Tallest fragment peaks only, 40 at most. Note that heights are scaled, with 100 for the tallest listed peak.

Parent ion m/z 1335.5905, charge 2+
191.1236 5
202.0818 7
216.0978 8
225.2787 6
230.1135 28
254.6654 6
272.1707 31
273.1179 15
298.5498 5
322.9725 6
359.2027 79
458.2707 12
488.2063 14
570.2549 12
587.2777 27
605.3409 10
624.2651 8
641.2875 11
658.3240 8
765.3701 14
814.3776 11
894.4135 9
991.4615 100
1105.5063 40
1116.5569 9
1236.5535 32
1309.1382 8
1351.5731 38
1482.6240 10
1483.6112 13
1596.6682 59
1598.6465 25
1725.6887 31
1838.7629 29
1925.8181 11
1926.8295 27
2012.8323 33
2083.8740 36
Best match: NSASQVASSLENMDMNPEC[Carbamidomethyl]FVSPR
How sure: 99%
Next best: none found
Mods: carbamidomethylation on C19 | Elemental formula: C108H172N32O41S3 | Matched intensity: 82% | Bonds covered: 20 of 23 | Protein's organism: Homo sapiens | Precursor neutral mass: 2669.166 Da
Labelled peaks:
191.1236 5 unknown
202.0818 7 b2
216.0978 8 SQ internal
225.2787 6 unknown
230.1135 28 unknown
254.6654 6 unknown
272.1707 31 y2
273.1179 15 b3
298.5498 5 unknown
322.9725 6 unknown
359.2027 79 y3
458.2707 12 y4
488.2063 14 b5
570.2549 12 b6-NH3
587.2777 27 b6
605.3409 10 y5
624.2651 8 unknown
641.2875 11 b7-NH3
658.3240 8 b7
765.3701 14 y6
814.3776 11 b9-H2O
894.4135 9 y7
991.4615 100 y8
1105.5063 40 y9
1116.5569 9 unknown
1236.5535 32 y10
1309.1382 8 unknown
1351.5731 38 y11
1482.6240 10 y12
1483.6112 13 unknown
1596.6682 59 y13
1598.6465 25 unknown
1725.6887 31 y14
1838.7629 29 y15
1925.8181 11 y16
1926.8295 27 unknown
2012.8323 33 y17
2083.8740 36 y18

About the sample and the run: The analysed material came from Homo sapiens. Experimental condition: strain: LoVo. Protease used: trypsin. The fragments were produced by HCD.